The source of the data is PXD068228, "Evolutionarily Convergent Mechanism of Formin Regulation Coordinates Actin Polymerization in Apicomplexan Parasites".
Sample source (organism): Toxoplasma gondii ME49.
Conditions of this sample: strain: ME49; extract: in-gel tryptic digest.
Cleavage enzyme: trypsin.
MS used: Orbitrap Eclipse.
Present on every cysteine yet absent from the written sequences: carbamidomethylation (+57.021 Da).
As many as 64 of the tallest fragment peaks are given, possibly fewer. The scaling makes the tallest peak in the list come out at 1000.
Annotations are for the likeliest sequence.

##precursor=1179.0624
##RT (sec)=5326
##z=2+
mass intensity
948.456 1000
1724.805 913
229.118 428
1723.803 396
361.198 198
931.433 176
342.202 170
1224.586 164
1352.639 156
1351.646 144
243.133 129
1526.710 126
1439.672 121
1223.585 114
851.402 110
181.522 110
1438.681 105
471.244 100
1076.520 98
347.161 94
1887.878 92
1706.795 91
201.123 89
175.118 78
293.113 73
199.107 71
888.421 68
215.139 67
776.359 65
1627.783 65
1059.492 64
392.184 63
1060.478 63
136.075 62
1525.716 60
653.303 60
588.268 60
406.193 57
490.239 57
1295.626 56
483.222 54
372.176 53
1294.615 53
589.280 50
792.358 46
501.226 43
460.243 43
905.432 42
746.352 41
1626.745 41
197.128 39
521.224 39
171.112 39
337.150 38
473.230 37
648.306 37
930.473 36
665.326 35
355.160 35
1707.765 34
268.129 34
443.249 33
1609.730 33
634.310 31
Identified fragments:
ion	m/z
y1	175.118
y2	361.198
y3	490.239
y4	653.303
y6	851.402
y7	948.456
y8	1076.520
y9	1223.585
y10	1294.615
y11	1351.646
y12	1438.681
y13	1525.716
y14	1626.745
y15	1723.803
b2	229.118
b3	342.202
b4	471.244
b5	634.310
y7-NH3	931.433
y8-NH3	1059.492
y14-NH3	1609.730
y15-NH3	1706.795
a2	201.123
a4	443.249
int(PT-CO)	171.112
int(PT)	199.107
int(EI-CO)	215.139
int(EI)	243.133
int(EY)	293.113
int(EIE)	372.176
int(IEY)	406.193
int(PTSSGA)	501.226
int(PPTYE)	588.268
immonium Y	136.075
y9 isotope	1224.586
y10 isotope	1295.626
y11 isotope	1352.639
Assignment: VEIEYPTSSGAFQPPTYEWR 99%
Molecular formula: C109H153N25O34
Monoisotopic mass: 2356.1012 Da
Precursor mass error: +3.8 ppm
Intensity explained: 66%
Cleavages seen: 17 of 19
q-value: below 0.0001
Species: Toxoplasma gondii